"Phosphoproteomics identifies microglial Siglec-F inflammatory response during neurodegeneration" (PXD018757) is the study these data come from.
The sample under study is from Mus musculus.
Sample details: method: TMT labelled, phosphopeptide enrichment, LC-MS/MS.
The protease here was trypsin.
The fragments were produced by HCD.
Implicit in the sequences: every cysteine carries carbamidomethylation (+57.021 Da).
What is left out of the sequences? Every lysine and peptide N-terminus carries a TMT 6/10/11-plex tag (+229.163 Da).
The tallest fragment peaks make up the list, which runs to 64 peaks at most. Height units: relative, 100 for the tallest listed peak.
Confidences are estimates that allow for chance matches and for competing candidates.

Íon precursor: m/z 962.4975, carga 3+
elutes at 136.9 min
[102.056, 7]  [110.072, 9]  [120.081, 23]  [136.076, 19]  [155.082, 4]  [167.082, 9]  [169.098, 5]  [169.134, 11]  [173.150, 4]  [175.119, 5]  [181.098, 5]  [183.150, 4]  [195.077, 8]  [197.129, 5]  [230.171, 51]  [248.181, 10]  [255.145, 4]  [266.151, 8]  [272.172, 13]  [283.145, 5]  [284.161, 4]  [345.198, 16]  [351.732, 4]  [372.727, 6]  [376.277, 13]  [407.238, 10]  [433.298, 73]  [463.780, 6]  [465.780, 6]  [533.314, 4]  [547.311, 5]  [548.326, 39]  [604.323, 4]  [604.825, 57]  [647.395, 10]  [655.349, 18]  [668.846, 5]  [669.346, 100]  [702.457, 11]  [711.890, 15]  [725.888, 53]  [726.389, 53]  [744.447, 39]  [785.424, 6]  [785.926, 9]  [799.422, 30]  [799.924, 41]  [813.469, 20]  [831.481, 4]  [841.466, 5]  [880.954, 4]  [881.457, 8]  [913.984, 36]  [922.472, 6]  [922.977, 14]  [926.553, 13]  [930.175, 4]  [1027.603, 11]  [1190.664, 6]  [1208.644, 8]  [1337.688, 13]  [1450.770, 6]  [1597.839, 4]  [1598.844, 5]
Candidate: DKPMYDEIFYTLS(ph)PVDGK
How sure: almost certain
Also possible: none
Modified residues: phosphorylation on S13 | Matched intensity: 79% | Source protein: EH domain-containing protein 3 (Ehd3, Q9QXY6) | Location: 444-461 | Protein's organism: Mus musculus | Stretches of unproven order: P3-M4, T11-S13
Labelled peaks: 669.346 b7++, 433.298 y2, 604.825 b6++, 726.389 b8++ 13C, 725.888 b8++, 230.171 intact tag, 799.924 b9++ 13C, 744.447 y5, 548.326 y3, 799.422 b9++, 120.081 imm F, 813.469 y6-H3PO4, 136.076 imm Y, 345.198 b1, 376.277 y1, 926.553 y7-H3PO4, 1337.688 b7, 1027.603 y8-H3PO4, 702.457 b2, 169.134 PV-CO internal, 647.395 y4, 407.238 y6-H3PO4++, 1208.644 b6, 881.457 b10++ 13C, 266.151 y3-NH3++, 102.056 imm E, 1190.664 y9-H3PO4, 1450.770 b8, 922.472 b11-H2O++, 372.727 y5++, 465.780 b4++, 463.780 y7-H3PO4++, 547.311 b5++, 1598.844 b9 13C, 197.129 PV internal, 880.954 b10++, 351.732 b2++, 1597.839 b9